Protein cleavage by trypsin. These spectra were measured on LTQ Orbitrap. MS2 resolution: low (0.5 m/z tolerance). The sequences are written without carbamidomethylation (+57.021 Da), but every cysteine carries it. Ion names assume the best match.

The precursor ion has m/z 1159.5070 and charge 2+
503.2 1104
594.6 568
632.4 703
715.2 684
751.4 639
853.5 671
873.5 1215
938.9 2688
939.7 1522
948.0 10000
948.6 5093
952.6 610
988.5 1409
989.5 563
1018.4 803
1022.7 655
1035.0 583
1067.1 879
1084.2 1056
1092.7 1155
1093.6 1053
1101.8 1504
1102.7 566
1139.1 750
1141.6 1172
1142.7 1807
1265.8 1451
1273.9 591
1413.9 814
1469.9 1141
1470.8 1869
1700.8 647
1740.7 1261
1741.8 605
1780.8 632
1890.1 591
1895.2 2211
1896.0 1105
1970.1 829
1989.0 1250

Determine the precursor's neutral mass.
It comes to 2316.999 Da, via (m/z − 1.00728) × 2.

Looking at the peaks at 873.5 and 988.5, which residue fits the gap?
A gap of 115.0 fits aspartate (D), residue mass 115.0.

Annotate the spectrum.
- 503.2: b(6)-H2O or y(5)
- 632.4: y(6)
- 751.4: b(10)-H3PO4
- 873.5: y(8)
- 948.0: y(18)++
- 988.5: y(9)
- 1018.4: y(20)-H3PO4++
- 1067.1: y(20)++
- 1265.8: y(11)
- 1469.9: y(13)
- 1740.7: y(16)
- 1741.8: y(16) iso1
- 1780.8: y(17)-NH3
- 1890.1: b(20)-H3PO4
- 1895.2: y(18)
- 1970.1: b(20)-H2O
- 1989.0: b(21)-H3PO4

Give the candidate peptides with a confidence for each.
* GGAGT(+79.97)PGGTLGFNYDQLEGDVGR: 0.95

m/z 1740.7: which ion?
m/z 1740.7 is labelled y(16), which refers to the last 16 residues (GTLGFNYDQLEGDVGR), charge 1+.

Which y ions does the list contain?
y6, y8, y9, y11, y13, y16, y18 and y20.

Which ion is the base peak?
That peak, m/z 948.0, is y(18)++: the last 18 residues (PGGTLGFNYDQLEGDVGR), charge 2+.

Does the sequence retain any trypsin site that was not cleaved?
No, none.